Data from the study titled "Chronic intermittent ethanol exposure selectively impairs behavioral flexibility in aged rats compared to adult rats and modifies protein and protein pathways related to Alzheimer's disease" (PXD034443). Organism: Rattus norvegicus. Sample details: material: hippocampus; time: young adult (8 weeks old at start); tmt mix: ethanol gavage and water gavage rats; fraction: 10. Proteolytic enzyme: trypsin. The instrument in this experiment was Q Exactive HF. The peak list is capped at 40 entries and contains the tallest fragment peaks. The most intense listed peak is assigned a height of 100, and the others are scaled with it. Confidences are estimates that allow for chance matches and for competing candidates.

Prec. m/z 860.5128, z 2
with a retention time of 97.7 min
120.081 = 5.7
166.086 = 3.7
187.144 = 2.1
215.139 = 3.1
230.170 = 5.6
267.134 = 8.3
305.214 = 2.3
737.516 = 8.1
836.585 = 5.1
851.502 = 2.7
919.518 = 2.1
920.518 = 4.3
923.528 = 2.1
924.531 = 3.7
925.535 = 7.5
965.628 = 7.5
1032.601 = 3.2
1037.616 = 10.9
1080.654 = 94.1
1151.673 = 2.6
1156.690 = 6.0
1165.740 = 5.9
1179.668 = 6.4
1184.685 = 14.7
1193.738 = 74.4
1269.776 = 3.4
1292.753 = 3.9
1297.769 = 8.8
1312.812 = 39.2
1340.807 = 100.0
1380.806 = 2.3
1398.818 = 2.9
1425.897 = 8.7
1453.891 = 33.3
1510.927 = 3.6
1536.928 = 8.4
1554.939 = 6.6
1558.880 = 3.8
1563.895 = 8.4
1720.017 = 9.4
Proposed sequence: [TMTpro]-K[TMTpro]VEDLFLTF
Estimated probability: 99%
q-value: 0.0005; Specificity: one end was not made by the enzyme; Order not shown by the fragments: none
Annotation: {"120.081": "imm. F", "166.086": "y_1", "187.144": "internal-LT-CO", "215.139": "internal-LT", "267.134": "y_2", "305.214": "whole tag", "737.516": "b_1", "836.585": "b_2", "851.502": "p-H2O 2+", "965.628": "b_3", "1080.654": "b_4", "1165.740": "a_5", "1193.738": "b_5", "1312.812": "a_6", "1340.807": "b_6", "1425.897": "a_7", "1453.891": "b_7", "1536.928": "b_8-H2O", "1554.939": "b_8", "1720.017": "p"}